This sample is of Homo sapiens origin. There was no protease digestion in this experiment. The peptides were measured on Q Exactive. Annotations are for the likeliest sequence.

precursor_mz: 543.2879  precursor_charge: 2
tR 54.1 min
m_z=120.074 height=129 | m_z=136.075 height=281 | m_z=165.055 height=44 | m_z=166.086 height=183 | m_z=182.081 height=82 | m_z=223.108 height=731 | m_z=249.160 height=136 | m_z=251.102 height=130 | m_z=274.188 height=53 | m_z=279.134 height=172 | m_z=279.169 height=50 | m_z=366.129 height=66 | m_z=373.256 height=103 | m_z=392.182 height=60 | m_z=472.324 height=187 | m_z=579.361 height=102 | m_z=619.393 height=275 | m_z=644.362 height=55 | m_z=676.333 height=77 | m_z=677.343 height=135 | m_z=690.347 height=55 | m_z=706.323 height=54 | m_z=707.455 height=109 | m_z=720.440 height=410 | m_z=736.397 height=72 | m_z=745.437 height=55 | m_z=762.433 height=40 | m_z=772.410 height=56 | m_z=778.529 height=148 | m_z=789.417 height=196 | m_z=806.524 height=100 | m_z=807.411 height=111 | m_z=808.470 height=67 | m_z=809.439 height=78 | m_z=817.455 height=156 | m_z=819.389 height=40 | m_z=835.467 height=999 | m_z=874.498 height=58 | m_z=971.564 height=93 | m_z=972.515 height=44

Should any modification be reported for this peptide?
None.

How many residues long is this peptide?
Length: 9 residues.

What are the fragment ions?
136.075: Y immonium, 223.108: a2, 251.102: b2, 274.188: y2, 366.129: b3, 373.256: y3, 472.324: y4, 619.393: y5, 720.440: y6, 817.455: y7-H2O, 835.467: y7

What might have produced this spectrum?
SYDTFVVRV
Conf.: 99%

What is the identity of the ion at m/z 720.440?
What appears at m/z 720.440 is y6, namely the last 6 residues (TFVVRV), charge 1+.

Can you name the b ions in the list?
b2 and b3.

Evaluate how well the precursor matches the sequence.
We calculate m/z 543.2849, so the error is +5.5 ppm.

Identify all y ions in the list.
y2, y3, y4, y5, y6 and y7.